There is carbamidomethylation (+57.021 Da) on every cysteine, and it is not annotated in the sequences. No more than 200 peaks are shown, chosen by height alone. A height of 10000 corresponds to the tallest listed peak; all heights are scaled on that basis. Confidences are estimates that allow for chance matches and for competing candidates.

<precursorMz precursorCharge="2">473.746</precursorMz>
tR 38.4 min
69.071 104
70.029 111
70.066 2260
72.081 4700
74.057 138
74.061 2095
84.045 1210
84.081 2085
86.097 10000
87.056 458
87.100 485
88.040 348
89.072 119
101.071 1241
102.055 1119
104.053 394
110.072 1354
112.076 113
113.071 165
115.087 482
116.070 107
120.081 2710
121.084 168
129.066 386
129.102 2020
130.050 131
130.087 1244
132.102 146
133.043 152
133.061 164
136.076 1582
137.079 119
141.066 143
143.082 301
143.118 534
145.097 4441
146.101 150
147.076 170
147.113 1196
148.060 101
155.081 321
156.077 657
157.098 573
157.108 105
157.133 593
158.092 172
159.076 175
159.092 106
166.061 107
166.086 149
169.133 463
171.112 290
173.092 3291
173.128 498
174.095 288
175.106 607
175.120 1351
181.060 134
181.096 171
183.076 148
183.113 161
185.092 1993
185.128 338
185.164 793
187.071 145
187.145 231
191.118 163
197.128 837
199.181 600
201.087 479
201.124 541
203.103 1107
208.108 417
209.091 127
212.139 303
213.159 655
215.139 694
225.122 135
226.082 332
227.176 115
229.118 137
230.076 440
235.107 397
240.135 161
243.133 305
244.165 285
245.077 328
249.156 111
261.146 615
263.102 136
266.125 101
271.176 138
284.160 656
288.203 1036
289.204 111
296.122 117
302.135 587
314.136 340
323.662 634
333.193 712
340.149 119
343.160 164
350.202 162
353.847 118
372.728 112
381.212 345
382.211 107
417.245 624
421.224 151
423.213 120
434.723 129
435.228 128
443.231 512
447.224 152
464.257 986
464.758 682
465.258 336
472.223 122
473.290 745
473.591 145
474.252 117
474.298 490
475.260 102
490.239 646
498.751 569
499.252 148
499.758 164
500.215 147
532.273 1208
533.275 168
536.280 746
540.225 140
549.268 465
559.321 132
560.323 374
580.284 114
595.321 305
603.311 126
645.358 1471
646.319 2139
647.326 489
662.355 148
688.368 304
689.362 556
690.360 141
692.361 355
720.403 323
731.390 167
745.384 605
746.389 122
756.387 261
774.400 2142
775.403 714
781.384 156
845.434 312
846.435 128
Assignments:
- y1 +R, 175.12
- y2 +L, 288.20
- y3 +E, 417.25
- y4 +D, 532.27
- y5 +I, 645.36
- y6 +E, 774.40
- y7 +A, 845.43
- b2 +TA, 173.09
- b3 +E, 302.14
- y1-H2O, 157.11
- y1-NH3, 158.09
- y2-NH3, 271.18
- y6-H2O, 756.39
- b2-H2O, 155.08
- a1, 74.06
- a2, 145.10
- immonium E-H2O, 84.05
- immonium L/I, 86.10
- immonium D, 88.04
- immonium E, 102.06
- immonium L/I iso1, 87.10
- a2 iso1, 146.10
- b2 iso1, 174.10
- y2 iso1, 289.20
- y4 iso1, 533.28
- y6 iso1, 775.40
- y7 iso1, 846.44
Ranked matches:
1) TAEIDELR: almost certain, 99%
PTMs: none; Calculated mass: 945.4767 Da; Intensity explained: 36%; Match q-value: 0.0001; Taxon: Giardia intestinalis; Observed mass: 945.477 Da

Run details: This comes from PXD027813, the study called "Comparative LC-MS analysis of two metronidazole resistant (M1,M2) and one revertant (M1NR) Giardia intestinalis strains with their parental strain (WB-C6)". This one is from Giardia lamblia ATCC 50803. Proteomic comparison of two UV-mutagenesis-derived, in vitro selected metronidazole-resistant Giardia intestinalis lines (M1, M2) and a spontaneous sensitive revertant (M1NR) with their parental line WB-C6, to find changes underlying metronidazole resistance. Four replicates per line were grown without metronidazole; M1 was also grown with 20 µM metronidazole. Trophozoites grown to 80% confluence in TYI-S-33, PBS-washed pellets lysed in octyl glucopyranoside/6 M urea, reduced, alkylated, on-filter trypsin digest; label-free 150 min C18 reversed-phase gradient on Q Exactive Plus Orbitrap. Experimental condition: material: trophozoite cells; medium: TYI-S-33; strain: WB-C6; genotype: parental, metronidazole sensitive. Proteins were proteolysed with trypsin. Instrument: Q Exactive Plus (fragmentation by HCD).